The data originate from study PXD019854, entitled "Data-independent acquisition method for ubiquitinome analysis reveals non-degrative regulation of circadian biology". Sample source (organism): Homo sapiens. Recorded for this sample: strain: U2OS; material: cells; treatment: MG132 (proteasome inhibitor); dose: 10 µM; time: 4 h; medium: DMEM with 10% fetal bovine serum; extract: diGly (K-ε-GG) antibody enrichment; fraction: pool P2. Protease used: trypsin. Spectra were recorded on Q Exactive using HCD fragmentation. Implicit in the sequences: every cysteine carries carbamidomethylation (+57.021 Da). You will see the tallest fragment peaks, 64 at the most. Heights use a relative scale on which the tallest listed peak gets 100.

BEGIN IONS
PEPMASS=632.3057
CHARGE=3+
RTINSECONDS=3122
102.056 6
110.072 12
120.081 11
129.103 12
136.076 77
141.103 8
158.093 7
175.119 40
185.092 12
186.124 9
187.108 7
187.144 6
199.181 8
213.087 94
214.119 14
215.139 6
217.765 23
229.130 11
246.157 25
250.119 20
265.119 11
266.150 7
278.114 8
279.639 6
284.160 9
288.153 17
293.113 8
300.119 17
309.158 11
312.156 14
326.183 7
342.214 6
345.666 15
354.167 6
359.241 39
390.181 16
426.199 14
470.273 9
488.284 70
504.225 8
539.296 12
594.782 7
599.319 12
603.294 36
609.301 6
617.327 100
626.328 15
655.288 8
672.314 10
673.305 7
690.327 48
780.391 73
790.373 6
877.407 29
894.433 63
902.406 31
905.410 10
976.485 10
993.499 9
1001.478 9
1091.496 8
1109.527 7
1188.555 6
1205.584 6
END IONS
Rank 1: K[+114.0429]M[+15.9949]NVSPDVNYEELAR (99%)
Chemical formula: C79H127N23O29S
Precursor error: +3.3 ppm
Matched intensity: 87%
Bond coverage: 12 of 14
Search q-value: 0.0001
From protein: 26S proteasome regulatory subunit 6A (PSMC3, P17980)
Location: 372-386
Precursor neutral mass: 1893.895 Da
Peak assignments: {"E immonium": 102.056, "Y immonium": 136.076, "y1-NH3": 158.093, "y1": 175.119, "internal SP": 185.092, "internal NV-CO": 186.124, "internal VS": 187.108, "internal PD": 213.087, "internal NV": 214.119, "y2-NH3": 229.130, "y2": 246.157, "internal NY-CO": 250.119, "internal YE-CO": 265.119, "internal VSP-H2O": 266.150, "internal NY": 278.114, "internal VSP": 284.160, "internal YE": 293.113, "internal SPD": 300.119, "internal PDV": 312.156, "b2-CH4SO": 326.183, "y3-NH3": 342.214, "b5^2": 345.666, "y3": 359.241, "b2": 390.181, "internal PDVN": 426.199, "y4-H2O": 470.273, "y4": 488.284, "b3": 504.225, "b4-CH4SO": 539.296, "y10-NH3^2": 594.782, "y5-H2O": 599.319, "b4": 603.294, "y5": 617.327, "b5-CH4SO": 626.328, "b5-H2O": 672.314, "b5-NH3": 673.305, "b5": 690.327, "y6": 780.391, "y7-NH3": 877.407, "y7": 894.433, "b7": 902.406, "y8-NH3": 976.485, "y8": 993.499, "b8": 1001.478, "y9-NH3": 1091.496, "y10-NH3": 1188.555, "y10": 1205.584}